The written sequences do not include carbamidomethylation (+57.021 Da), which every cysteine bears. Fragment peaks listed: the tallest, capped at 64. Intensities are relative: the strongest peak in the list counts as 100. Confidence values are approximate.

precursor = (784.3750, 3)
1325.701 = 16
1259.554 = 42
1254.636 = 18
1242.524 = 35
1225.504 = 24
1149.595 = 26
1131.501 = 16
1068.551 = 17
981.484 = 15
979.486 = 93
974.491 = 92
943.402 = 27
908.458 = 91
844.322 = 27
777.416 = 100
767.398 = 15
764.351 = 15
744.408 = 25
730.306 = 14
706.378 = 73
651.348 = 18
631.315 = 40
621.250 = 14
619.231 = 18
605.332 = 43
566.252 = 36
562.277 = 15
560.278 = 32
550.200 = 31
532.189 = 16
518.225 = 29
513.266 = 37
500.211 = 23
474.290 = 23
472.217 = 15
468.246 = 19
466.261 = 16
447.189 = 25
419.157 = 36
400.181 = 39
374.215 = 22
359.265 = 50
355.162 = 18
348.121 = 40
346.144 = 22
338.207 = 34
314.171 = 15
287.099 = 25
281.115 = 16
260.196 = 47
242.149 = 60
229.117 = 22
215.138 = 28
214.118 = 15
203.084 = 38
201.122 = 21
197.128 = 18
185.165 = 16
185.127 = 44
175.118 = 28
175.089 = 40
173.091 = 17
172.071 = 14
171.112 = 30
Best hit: LDGNIGCMVNGAGLAMATMDVIK (confident)
Chemical formula: C97H167N27O32S4
Theoretical neutral mass: 2350.1153 Da
Cleavages seen: 15 of 22
Source protein: Succinate--CoA ligase [ADP-forming] subunit beta (sucC, A0A0K2G945)
Location: 258-280
Peaks accounted for:
m/z 777.42: y7
m/z 979.49: y9
m/z 908.46: y8
m/z 706.38: y6
m/z 242.15: int AGL
m/z 359.27: y3
m/z 260.20: y2
m/z 185.13: int LA
m/z 605.33: y5
m/z 1259.55: b13
m/z 348.12: int TMD
m/z 175.09: int AM-CO
m/z 400.18: b4
m/z 203.08: int AM
m/z 513.27: b5
m/z 419.16: int ATMD
m/z 1242.52: b13-NH3
m/z 171.11: int IG
m/z 943.40: b9-NH3
m/z 844.32: b8-NH3
m/z 1149.60: y11
m/z 287.10: int DGN
m/z 447.19: int TMDV
m/z 474.29: y4
m/z 229.12: b2
m/z 346.14: int MDV
m/z 201.12: a2
m/z 173.09: int AT
m/z 1131.50: b11
m/z 214.12: int VN
m/z 172.07: int GN
m/z 730.31: b7

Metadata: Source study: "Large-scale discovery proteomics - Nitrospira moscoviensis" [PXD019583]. The sample was obtained from Nitrospira moscoviensis. Sample details: run type: fraction series; strain: M-1; genome: NZ_CP011801.1; material: cells; medium: NOB mineral salts medium with nitrite; setting: membrane bioreactor, steady state; extract: soluble protein fraction, high pH reversed-phase fractionated; fraction: high pH fraction 7. Protease for the digest: trypsin. Instrument for these spectra: Q Exactive.